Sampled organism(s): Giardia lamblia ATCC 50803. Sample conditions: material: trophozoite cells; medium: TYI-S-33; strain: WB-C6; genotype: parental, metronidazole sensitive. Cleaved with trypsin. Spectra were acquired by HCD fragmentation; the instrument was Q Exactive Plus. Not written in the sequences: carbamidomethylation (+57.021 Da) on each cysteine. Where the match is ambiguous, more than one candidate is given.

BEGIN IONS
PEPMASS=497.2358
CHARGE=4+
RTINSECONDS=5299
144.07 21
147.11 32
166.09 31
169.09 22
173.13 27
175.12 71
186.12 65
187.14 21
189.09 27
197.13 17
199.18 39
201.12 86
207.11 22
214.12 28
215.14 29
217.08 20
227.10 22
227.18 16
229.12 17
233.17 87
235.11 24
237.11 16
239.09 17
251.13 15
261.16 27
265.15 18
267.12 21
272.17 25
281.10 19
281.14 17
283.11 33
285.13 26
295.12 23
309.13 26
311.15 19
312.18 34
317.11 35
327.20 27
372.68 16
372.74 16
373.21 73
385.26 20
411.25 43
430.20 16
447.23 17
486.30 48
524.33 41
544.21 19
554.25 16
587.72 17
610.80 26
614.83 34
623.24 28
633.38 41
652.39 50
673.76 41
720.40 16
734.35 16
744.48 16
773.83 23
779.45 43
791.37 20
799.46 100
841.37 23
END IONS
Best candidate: NVIITVTSAPGEFMDPEK with a calcium ion in place of two protons (+37.947 Da); the site is not settled
Confidence in the match: 0.40
Close rivals: none
Interpreted peaks: {"y1": 147.11, "a2": 186.12, "b2": 214.12, "b3": 327.20, "y3": 373.21, "y9^2": 544.21, "y11^2": 623.24, "y12^2": 673.76, "y14^2": 773.83}